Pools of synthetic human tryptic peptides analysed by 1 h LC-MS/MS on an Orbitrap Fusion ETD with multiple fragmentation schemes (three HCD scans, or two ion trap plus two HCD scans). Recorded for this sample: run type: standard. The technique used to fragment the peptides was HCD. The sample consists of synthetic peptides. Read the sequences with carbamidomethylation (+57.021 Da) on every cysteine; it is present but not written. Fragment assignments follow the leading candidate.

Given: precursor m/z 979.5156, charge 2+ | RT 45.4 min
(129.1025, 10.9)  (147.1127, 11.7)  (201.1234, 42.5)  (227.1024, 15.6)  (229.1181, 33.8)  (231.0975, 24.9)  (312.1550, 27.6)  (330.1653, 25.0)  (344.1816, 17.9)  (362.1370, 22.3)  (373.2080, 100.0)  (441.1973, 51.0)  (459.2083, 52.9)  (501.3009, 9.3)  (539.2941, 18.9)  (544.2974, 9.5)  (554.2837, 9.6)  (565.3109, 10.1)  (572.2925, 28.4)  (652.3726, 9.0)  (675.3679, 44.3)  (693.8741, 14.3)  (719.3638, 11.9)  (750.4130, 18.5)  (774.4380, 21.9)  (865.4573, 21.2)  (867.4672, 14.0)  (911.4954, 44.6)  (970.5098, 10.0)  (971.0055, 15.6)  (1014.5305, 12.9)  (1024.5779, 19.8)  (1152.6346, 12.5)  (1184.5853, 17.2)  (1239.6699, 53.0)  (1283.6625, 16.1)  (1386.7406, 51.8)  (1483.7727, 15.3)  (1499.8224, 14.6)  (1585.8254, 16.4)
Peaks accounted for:
y(1) +K	147.1127
y(3) +PE	373.2080
y(4) +K	501.3009
y(6) +SS	675.3679
y(7) +V	774.4380
y(8) +H	911.4954
y(9) +L	1024.5779
y(10) +Q	1152.6346
y(11) +S	1239.6699
y(12) +F	1386.7406
y(12)^2+	693.8741
y(13) +L	1499.8224
y(13)^2+	750.4130
y(15)^2+ +TE	865.4573
b(2) +DI	229.1181
b(3) +T	330.1653
b(4) +E	459.2083
b(5) +L	572.2925
b(6) +F	719.3638
b(10)	1184.5853
b(11) +V	1283.6625
b(14) +SSK	1585.8254
y(1)-18	129.1025
b(3)-18	312.1550
b(4)-18	441.1973
b(5)-18	554.2837
a(2)	201.1234
a(5)	544.2974
precursor-18^2+	970.5098
precursor-17^2+	971.0055
internal-PE	227.1024
internal-TE	231.0975
internal-ITE	344.1816
Leading candidate: DITELFSQLHVSSKPEK
Assignment confidence: near certain
Competing matches: n/a
PTMs: none; Elemental formula: C87H140N22O29; Theoretical neutral mass: 1957.0157 Da; Precursor mass error: +0.5 ppm; Cleavages seen: 13 of 16; Precursor neutral mass: 1957.017 Da; Residues whose order the peaks leave open: D1-I2, P15-E16